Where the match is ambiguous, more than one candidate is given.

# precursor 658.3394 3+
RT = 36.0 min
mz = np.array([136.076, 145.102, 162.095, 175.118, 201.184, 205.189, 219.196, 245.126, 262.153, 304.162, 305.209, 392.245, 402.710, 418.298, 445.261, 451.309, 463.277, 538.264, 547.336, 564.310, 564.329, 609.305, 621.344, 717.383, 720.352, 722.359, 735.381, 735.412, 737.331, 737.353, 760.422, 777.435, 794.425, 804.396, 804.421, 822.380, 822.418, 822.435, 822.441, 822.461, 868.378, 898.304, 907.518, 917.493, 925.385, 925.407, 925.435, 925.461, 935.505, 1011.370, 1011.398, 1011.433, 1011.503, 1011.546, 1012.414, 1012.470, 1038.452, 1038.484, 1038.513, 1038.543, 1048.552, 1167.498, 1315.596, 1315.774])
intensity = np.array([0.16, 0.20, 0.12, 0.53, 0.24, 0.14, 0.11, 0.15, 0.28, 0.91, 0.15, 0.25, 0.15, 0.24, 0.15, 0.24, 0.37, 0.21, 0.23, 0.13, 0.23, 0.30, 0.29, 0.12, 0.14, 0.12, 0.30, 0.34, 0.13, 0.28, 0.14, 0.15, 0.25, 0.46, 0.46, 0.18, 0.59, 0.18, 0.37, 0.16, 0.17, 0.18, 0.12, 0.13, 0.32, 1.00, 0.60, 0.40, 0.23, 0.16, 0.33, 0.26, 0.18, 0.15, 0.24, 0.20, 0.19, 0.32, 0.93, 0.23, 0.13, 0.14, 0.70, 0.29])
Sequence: [+304.2054]-SATGNSILGMQAFESR
Probability correct: 99%
Modified residues: an iTRAQ 8-plex tag on the N-terminus | Theoretical neutral mass: 1971.9991 Da | Bond coverage: 13 of 15 | Protein: AIG1-type G domain-containing protein (GIMAP2, A0ABI8AAZ1) | Organism: Felis catus | Measured neutral mass: 1971.996 Da | Residues whose order the peaks leave open: G9-M10, F13-E14
Interpreted peaks: y1 at 175.12 | y2-NH3 at 245.13 | y2 at 262.15 | whole tag at 305.21 | b1 at 392.25 | b2 at 463.28 | y4 at 538.26 | b3 at 564.33 | y5 at 609.31 | b4 at 621.34 | b5-H2O at 717.38 | b5 at 735.38 | y6 at 737.35 | a6 at 794.43 | b6-H2O at 804.42 | b6 at 822.42 | a7 at 907.52 | b7-H2O at 917.49 | y8 at 925.41 | b7 at 935.51 | y9 at 1038.51

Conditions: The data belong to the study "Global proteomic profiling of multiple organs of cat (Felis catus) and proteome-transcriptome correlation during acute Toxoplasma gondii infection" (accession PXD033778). Derived from Felis catus. Recorded for this sample: time: 7 days post-infection. The peptides come from proteins digested with trypsin. Instrument | TripleTOF 5600.